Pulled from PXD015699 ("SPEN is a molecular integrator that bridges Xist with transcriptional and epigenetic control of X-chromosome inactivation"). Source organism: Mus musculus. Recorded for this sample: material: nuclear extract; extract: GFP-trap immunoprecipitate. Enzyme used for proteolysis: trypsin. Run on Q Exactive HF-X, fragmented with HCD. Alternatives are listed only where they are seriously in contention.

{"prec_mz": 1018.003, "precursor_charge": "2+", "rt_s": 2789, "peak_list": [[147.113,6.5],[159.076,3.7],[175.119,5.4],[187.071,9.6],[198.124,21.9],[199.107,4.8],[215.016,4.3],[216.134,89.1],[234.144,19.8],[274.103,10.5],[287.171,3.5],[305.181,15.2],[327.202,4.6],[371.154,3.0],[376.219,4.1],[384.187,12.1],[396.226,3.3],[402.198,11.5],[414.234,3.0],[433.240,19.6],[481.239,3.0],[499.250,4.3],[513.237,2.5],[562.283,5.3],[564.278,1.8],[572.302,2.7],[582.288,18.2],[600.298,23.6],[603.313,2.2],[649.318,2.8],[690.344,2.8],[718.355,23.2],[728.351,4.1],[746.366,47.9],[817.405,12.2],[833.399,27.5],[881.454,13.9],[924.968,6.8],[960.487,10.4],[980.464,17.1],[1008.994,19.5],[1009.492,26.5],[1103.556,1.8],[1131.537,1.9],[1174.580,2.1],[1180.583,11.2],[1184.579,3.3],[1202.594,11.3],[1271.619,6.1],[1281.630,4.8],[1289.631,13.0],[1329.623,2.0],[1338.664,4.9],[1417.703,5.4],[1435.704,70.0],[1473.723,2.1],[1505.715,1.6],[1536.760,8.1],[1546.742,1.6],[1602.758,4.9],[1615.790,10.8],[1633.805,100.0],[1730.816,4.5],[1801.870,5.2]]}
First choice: DASKPTPGTSLFSPSEGAASK (0.99)
Modified residues: none
Chemical formula: C87H139N23O33
Theoretical neutral mass: 2033.9906 Da
Bond coverage: 19 of 20
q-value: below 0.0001
Order taken from the database: S10-L11
What each peak is:
- 147.11: y1+ +K
- 234.14: y2+ +S
- 305.18: y3+ +A
- 376.22: y4+ +A
- 433.24: y5+ +G
- 562.28: y6+ +E
- 649.32: y7+ +S
- 746.37: y8+ +P
- 833.40: y9+ +S
- 980.46: y10+ +F
- 1180.58: y12+ +SL
- 1281.63: y13+ +T
- 1338.66: y14+ +G
- 1435.70: y15+ +P
- 718.36: y15++
- 1536.76: y16+ +T
- 1633.81: y17+ +P
- 817.41: y17++
- 881.45: y18++ +K
- 924.97: y19++ +S
- 960.49: y20++ +A
- 187.07: b2+ +DA
- 274.10: b3+ +S
- 402.20: b4+ +K
- 499.25: b5+ +P
- 600.30: b6+ +T
- 1202.59: b12+
- 1289.63: b13+ +S
- 1473.72: b15+ +PS
- 1602.76: b16+ +E
- 1730.82: b18+ +GA
- 1801.87: b19+ +A
- 216.13: y2-H2O+
- 287.17: y3-H2O+
- 728.35: y8-H2O+
- 1417.70: y15-H2O+
- 1615.79: y17-H2O+
- 384.19: b4-H2O+
- 481.24: b5-H2O+
- 582.29: b6-H2O+
- 1271.62: b13-H2O+
- 159.08: a2+
- 572.30: a6+
- 1008.99: parent-H2O++
- 1009.49: parent-NH3++
- 199.11: internal-PT
- 327.20: internal-KPT
- 371.15: internal-PSEG
- 414.23: internal-SKPT
- 603.31: internal-PGTSLF